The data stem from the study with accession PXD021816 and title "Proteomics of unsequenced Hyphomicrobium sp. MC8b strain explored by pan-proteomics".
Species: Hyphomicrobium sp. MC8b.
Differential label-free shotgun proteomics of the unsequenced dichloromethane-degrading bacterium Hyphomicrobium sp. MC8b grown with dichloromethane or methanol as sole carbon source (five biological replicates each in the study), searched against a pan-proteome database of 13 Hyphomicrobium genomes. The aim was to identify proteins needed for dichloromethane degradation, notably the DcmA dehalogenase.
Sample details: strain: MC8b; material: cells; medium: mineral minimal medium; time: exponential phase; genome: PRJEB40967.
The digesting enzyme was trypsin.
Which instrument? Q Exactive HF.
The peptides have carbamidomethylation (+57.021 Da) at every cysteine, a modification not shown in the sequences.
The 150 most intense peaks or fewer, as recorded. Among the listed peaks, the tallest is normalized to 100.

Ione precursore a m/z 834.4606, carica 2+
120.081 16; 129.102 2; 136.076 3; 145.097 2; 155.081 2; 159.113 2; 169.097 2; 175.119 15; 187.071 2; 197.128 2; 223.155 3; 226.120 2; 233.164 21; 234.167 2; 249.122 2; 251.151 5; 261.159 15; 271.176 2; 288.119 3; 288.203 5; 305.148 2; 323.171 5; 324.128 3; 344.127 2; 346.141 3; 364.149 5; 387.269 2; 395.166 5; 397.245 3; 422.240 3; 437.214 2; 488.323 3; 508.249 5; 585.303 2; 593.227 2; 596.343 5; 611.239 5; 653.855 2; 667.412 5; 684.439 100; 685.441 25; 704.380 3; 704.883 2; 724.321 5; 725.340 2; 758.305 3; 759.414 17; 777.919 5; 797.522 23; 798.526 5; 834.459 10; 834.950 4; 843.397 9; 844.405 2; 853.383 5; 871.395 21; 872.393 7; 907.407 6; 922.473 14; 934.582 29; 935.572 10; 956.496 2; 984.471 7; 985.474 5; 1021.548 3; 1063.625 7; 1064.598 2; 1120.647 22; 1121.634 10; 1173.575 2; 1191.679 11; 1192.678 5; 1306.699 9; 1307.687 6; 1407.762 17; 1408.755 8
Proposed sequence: unidentified
Neutral mass: 1666.907 Da